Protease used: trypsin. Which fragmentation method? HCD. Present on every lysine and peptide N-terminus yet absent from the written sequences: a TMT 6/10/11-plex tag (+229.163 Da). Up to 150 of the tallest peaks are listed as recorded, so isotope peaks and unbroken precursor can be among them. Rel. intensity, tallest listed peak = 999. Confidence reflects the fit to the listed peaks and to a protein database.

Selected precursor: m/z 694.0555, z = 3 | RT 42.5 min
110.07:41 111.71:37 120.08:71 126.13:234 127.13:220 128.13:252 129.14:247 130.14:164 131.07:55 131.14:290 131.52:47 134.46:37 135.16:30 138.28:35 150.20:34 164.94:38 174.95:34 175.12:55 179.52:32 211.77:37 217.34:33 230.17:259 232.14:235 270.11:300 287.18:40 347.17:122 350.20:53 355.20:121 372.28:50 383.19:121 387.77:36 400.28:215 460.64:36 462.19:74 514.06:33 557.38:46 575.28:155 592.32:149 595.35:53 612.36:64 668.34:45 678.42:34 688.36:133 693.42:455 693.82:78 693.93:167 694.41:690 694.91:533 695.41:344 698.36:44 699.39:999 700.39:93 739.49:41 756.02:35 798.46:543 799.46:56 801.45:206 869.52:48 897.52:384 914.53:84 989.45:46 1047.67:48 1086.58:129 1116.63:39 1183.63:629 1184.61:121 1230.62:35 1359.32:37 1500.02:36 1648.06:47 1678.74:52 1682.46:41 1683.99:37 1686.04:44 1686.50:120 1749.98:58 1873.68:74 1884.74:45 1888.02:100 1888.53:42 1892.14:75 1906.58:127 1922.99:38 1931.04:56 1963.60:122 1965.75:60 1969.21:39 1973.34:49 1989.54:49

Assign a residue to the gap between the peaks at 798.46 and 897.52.
The two peaks differ by 99.06; this matches valine (V), residue mass 99.07.

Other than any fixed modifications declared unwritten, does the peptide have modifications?
Negative.

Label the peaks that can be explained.
175.12  y1+ +R
232.14  y2+ +G
347.17  y3+ +D
462.19  y4+ +D
575.28  y5+ +L
688.36  y6+ +L
801.45  y7+ +L
914.53  y8+ +I
1086.58  y10+ +GD
1183.63  y11+ +P
592.32  y11++
400.28  b2+ +GL
699.39  b5+ +PSD
798.46  b6+ +V
897.52  b7+ +V
1888.02  b17-H2O+
372.28  a2+
869.52  a7+
270.11  int PGD
383.19  int PGDI
230.17  whole tag
126.13  tag reporter
127.13  tag reporter
128.13  tag reporter
129.14  tag reporter
130.14  tag reporter
131.14  tag reporter
700.39  b5+ 13C
799.46  b6+ 13C

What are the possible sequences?
GLPSDVVPGDILLLDDGR
Probability correct: 99%
Other contenders: none close